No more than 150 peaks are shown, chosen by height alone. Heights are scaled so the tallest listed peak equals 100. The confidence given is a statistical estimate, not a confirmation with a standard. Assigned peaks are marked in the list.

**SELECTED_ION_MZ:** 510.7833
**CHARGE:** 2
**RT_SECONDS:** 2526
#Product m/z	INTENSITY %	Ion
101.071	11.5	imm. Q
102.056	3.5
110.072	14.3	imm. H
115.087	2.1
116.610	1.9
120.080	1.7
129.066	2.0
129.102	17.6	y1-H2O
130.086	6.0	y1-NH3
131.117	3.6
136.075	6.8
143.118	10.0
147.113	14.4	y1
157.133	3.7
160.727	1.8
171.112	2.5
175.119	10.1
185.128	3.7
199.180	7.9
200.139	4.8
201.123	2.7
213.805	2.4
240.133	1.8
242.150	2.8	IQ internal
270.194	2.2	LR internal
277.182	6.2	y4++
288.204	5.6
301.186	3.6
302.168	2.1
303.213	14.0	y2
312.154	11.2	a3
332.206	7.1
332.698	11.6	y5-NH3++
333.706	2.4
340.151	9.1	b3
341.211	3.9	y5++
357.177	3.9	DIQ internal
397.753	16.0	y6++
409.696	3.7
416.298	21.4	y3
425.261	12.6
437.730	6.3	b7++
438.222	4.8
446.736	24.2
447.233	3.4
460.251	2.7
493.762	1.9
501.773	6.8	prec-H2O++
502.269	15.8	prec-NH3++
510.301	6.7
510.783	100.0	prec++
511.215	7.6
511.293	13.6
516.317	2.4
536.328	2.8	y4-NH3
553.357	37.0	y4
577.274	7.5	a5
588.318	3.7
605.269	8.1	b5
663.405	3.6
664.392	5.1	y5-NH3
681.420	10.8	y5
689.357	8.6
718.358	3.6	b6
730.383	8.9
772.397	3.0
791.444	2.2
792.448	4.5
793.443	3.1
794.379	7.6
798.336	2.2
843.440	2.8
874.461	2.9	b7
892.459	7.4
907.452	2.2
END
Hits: {"(pyro)-QDIQHLRK": "high, 99%"}
Mods: cyclisation to pyroglutamate on the N-terminus
Molecular formula: C44H73N15O13
Calculated mass: 1019.5512 Da
Mass error: +0.8 ppm
Intensity explained: 61%
Bond coverage: 6 of 7
Species: Mus musculus
Precursor neutral mass: 1019.552 Da

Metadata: The origin of the sample is Mus musculus. Label-free quantitative proteomics of integral membrane fractions from brain and other organs of adult wild-type mice, used to compare the abundance of calcium transport systems (PMCA, NCX, SERCA) across tissues. There is one run per tissue. Conditions of this sample: genotype: wild type; material: heart; extract: integral membrane fraction (carbonate-extracted); time: adult. Protease for the digest: trypsin.